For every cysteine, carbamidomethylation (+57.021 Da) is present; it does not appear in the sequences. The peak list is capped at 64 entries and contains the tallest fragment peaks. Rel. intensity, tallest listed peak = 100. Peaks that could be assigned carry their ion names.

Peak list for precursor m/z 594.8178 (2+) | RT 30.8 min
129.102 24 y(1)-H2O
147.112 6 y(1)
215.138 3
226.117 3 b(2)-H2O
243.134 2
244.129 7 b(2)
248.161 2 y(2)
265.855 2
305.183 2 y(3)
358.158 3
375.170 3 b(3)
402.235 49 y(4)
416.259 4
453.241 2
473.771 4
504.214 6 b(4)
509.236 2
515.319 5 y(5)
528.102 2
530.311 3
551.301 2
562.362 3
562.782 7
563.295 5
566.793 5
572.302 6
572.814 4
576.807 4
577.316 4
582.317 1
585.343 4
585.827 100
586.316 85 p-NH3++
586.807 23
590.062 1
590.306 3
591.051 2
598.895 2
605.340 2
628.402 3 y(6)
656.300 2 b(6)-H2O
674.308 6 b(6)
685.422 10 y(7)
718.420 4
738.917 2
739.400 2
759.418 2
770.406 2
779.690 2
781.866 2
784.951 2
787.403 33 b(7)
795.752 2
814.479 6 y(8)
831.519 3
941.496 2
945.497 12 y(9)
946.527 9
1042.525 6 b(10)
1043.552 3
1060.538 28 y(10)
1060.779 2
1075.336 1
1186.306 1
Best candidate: KDMEGLIPGTK [99%]
Explained intensity: 55%
Bond coverage: 10 of 10
Observed mass: 1187.621 Da

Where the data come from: Conditions of this sample: run type: standard. Fragmented using HCD. These are synthetic peptides, not a digest.